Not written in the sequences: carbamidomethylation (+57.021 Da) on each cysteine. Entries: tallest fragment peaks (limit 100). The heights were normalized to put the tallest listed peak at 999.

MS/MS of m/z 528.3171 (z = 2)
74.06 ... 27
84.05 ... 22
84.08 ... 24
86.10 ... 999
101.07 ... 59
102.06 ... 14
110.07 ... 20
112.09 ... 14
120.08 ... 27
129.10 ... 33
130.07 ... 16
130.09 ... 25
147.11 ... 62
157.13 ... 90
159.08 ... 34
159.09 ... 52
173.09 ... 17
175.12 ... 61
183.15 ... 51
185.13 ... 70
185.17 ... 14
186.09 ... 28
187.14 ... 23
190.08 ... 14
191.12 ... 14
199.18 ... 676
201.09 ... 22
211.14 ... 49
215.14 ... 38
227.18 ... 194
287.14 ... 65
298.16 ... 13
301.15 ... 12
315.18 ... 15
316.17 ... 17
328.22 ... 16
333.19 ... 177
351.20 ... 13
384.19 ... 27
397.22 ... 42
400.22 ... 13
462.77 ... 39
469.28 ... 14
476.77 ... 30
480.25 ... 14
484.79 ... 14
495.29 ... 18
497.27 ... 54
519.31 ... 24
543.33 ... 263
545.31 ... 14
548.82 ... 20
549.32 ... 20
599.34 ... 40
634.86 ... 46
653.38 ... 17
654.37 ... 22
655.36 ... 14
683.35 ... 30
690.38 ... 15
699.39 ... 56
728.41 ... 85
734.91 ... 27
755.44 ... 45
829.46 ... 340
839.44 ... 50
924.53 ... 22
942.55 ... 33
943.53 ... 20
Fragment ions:
* 147.11 = y1
* 333.19 = y2
* 543.33 = y4
* 728.41 = y6
* 829.46 = y7
* 942.55 = y8
* 227.18 = b2
* 328.22 = b3
* 129.10 = y1-H2O
* 130.09 = y1-NH3
* 315.18 = y2-H2O
* 316.17 = y2-NH3
* 654.37 = y5-NH3
* 924.53 = y8-H2O
* 462.77 = y8-H2O 2+
* 495.29 = b5-H2O
* 199.18 = a2
* 519.31 = precursor-H2O 2+
* 159.08 = internal-TG
* 183.15 = internal-PI-CO
* 186.09 = internal-GQ
* 187.14 = internal-LT-CO
* 211.14 = internal-PI
* 215.14 = internal-LT
* 287.14 = internal-TGQ
* 384.19 = internal-TGQP
* 397.22 = internal-PIW
* 400.22 = internal-LTGQ
* 74.06 = imm. T
* 84.05 = imm. Q-NH3
* 84.08 = imm. K-NH3
* 86.10 = imm. L/I
* 101.07 = imm. Q
* 159.09 = imm. W
Top candidate: LLTGQPIWK
Match probability: 99%
Bonds covered: 6 of 8 | Protein match: NADH-quinone oxidoreductase subunit D (nuoD, Q0RRW5) | Observed mass: 1054.620 Da | Residues the ladder does not order: G4-Q5, P6-I7

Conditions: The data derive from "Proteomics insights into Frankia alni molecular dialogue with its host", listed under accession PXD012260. organism=Frankia alni ACN14a. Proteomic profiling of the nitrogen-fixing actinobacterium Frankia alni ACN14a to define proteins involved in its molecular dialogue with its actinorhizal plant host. Experimental condition: strain: ACN14a. Proteins were cut into peptides with trypsin. The experiment used Q Exactive as its mass spectrometer.